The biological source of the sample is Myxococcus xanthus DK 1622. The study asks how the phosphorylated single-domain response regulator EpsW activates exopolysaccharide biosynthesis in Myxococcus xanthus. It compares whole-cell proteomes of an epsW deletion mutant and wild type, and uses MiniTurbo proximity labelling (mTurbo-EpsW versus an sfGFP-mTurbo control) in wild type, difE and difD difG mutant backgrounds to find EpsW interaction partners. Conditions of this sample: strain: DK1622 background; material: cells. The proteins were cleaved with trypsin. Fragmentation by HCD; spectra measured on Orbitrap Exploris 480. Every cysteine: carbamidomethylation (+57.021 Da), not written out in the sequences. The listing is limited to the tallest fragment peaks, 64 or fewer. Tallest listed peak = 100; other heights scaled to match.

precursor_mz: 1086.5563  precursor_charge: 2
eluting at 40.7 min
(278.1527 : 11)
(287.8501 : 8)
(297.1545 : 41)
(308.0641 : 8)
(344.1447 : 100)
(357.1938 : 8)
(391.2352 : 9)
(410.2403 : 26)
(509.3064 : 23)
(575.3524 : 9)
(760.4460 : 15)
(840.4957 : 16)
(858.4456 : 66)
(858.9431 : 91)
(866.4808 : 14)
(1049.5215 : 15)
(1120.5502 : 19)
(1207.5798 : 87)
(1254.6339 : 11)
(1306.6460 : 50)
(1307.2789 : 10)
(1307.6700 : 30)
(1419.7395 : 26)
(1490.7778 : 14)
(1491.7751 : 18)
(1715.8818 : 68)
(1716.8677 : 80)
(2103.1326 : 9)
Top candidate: DLDIPQALVSACEGAGLALMK
Match confidence: 99%
Modifications: only the fixed ones
Chemical formula: C93H158N24O31S2
Calculated mass: 2171.0966 Da
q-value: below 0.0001
From protein: HPr kinase/phosphorylase (hprK, Q1CY36)
Order not fixed by the main ion series: D1-D3, P5-Q6, C12-E13, G14-G16, L17-A18, M20-K21
Fragment annotation:
278.15  y2+
391.24  y3+
575.35  y5+
760.45  y8+
1049.52  y10+
1120.55  y11+
1207.58  y12+
1306.65  y13+
1419.74  y14+
1490.78  y15+
1715.88  y17+
858.45  y17++
344.14  b3+
297.15  int PQA
410.24  int IPQA
509.31  int PQALV
858.94  y17++ M+1
1491.78  y15+ M+1